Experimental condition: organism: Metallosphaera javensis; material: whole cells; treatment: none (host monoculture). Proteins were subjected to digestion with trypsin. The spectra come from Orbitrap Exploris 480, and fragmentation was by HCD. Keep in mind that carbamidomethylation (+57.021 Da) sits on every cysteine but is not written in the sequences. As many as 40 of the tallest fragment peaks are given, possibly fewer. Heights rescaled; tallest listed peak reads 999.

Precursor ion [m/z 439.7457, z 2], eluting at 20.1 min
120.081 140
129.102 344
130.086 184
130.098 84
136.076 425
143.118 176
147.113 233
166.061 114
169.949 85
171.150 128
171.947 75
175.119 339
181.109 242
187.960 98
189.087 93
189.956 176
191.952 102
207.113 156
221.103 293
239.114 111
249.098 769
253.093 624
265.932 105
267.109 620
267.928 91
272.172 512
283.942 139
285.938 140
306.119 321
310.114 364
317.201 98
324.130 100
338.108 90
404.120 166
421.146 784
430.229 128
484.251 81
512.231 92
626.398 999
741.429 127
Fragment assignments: 175.119 y1, 626.398 y6, 741.429 y7, 253.093 b2
Potential peptides:
1) HDPAVAIR: 90%
PTMs: none | Elemental formula: C38H63N13O11 | Theoretical neutral mass: 877.4770 Da | Precursor mass error: -0.2 ppm | Explained intensity: 21% | Bond coverage: 3 of 7 | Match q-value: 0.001